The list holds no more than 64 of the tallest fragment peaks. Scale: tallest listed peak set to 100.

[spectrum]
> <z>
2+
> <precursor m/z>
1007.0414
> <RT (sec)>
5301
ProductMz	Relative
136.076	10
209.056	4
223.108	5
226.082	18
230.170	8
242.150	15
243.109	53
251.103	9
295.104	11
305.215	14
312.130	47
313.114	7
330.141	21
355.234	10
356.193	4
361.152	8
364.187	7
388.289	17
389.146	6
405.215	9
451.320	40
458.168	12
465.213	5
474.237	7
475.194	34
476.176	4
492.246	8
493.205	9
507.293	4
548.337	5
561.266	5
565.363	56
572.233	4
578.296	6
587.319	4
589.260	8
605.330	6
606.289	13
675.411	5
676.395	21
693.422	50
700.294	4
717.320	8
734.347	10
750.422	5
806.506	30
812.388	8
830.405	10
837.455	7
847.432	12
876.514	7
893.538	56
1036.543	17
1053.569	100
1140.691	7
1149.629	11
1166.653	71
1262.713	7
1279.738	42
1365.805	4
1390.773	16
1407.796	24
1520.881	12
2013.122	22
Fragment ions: 451.320 (y1); 565.363 (y2); 693.422 (y3); 806.506 (y4); 893.538 (y5); 1053.569 (y6); 1166.653 (y7); 1279.738 (y8); 1407.796 (y9); 1520.881 (y10); 243.109 (b2); 330.141 (b3); 493.205 (b4); 606.289 (b5); 734.347 (b6); 847.432 (b7); 548.337 (y2-NH3); 675.411 (y3-H2O); 676.395 (y3-NH3); 876.514 (y5-NH3); 1036.543 (y6-NH3); 1149.629 (y7-NH3); 1262.713 (y8-NH3); 1390.773 (y9-NH3); 226.082 (b2-NH3); 312.130 (b3-H2O); 313.114 (b3-NH3); 475.194 (b4-H2O); 476.176 (b4-NH3); 589.260 (b5-NH3); 717.320 (b6-NH3); 830.405 (b7-NH3); 465.213 (a4); 578.296 (a5); 223.108 (int. SY-CO); 242.150 (int. LQ); 251.103 (int. SY); 355.234 (int. LQL); 356.193 (int. LQN); 361.152 (int. LC(cam)S); 364.187 (int. SYL); 405.215 (int. YLQ); 474.237 (int. LLC(cam)S); 492.246 (int. QSYL); 136.076 (imm. Y); 305.215 (tag ion)
Likeliest peptide: NQSYLQLLC(cam)SLQNK(tmtpro), 99%
Chemical formula: C81[13C]7H146N22[15N]2O27S
Precursor error: -0.2 ppm
Bonds covered: 12 of 13
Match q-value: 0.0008
Order not fixed by the main ion series: N1-Q2

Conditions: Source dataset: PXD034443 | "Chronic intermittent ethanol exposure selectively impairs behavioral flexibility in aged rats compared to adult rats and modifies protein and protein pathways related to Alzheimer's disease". The origin of the sample is Rattus norvegicus. Peptides were generated by digestion with trypsin. Mass spectrometer used: Q Exactive HF.